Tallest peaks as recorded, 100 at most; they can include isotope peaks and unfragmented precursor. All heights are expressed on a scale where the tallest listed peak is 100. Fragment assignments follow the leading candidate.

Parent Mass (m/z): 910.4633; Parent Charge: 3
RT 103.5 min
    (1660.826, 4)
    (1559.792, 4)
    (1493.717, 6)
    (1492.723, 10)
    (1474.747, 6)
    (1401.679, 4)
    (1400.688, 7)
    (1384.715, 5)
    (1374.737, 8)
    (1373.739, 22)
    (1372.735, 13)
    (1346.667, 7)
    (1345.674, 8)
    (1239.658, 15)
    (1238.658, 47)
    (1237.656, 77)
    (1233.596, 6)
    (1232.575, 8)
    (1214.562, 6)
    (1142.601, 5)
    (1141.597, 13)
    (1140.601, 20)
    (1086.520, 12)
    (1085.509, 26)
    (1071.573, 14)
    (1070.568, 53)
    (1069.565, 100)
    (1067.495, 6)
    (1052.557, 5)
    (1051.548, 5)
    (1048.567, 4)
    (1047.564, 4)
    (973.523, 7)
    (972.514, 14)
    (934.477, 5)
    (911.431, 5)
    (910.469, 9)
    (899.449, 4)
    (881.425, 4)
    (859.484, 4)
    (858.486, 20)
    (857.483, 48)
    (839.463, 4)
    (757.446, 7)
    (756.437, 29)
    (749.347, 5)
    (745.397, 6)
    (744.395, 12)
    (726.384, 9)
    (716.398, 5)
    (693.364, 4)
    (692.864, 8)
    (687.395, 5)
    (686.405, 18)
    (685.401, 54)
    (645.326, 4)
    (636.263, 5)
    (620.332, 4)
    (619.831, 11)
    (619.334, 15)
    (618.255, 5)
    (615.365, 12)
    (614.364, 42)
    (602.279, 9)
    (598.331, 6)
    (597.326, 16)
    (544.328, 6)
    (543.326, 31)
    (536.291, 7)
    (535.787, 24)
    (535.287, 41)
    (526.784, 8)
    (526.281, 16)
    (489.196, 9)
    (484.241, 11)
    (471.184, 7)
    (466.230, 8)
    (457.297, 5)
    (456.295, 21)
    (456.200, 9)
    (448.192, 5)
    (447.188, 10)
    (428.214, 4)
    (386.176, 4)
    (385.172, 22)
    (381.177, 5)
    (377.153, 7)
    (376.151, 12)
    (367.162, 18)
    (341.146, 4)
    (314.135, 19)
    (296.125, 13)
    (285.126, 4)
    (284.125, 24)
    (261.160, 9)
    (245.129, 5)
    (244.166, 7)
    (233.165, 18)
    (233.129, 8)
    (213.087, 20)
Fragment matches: PD internal (213.087), a2 (233.165), FP internal (245.129), b2 (261.160), PGE internal (284.125), PGE internal M+1 (285.126), PDT-H2O internal (296.125), PDT internal (314.135), PAPD internal (381.177), PGET internal (385.172), PGET internal M+1 (386.176), y4 (456.295), y4 M+1 (457.297), PGETV internal (484.241), y11-H2O^2+ (526.281), y11-H2O^2+ M+1 (526.784), y11^2+ (535.287), y11^2+ M+1 (535.787), y11^2+ M+2 (536.291), y5 (543.326), y5 M+1 (544.328), PGETVL internal (597.326), PGETVL internal M+1 (598.331), y6 (614.364), y6 M+1 (615.365), y13^2+ (619.334), y13^2+ M+1 (619.831), y13^2+ M+2 (620.332), b6 (645.326), y7 (685.401), y7 M+1 (686.405), y14^2+ (692.864), y14^2+ M+1 (693.364), a7 (716.398), b7-H2O (726.384), b7 (744.395), b7 M+1 (745.397), y8 (756.437), y8 M+1 (757.446), b8-H2O (839.463), b8 (857.483), b8 M+1 (858.486), b8 M+2 (859.484), y19-H2O^2+ (899.449), precursor^3+ (910.469), y10 (972.514), y10 M+1 (973.523), y11-H2O (1051.548), y11-H2O M+1 (1052.557), y11 (1069.565), y11 M+1 (1070.568), y11 M+2 (1071.573), y12 (1140.601), y12 M+1 (1141.597), y12 M+2 (1142.601), y13 (1237.656), y13 M+1 (1238.658), y13 M+2 (1239.658), b14 (1345.674), b14 M+1 (1346.667), y14 (1384.715), b15 (1492.723), b15 M+1 (1493.717), b17 (1660.826)
Call: FLPGETVLGSGTADFPAPDTAAASPLAR
How sure: high, 99%
Other possibilities: n/a
PTMs: none
Calculated mass: 2728.3708 Da
Error: -1.0 ppm
Share of listed intensity explained: 79%
Cleavages seen: 14 of 27
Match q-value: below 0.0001
From protein: Nitrogen-fixing NifU domain protein (Pden_0531, A1AZE9)
Residues: 16-43
Neutral mass: 2728.368 Da
Residues the ladder does not order: F1-L2, P3-T6, G9-D14, D19-T20, P25-R28

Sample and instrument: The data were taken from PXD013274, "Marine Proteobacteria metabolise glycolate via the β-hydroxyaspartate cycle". The sample was taken from Paracoccus denitrificans PD1222. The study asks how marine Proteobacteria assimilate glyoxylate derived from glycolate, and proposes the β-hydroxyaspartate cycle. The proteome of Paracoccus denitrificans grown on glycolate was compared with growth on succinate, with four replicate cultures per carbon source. The sample: strain: PD1222; material: cells; time: mid-exponential phase; extract: SDS lysate, tryptic peptides (SP3). The protease used was trypsin. The experiment used Q Exactive as its mass spectrometer.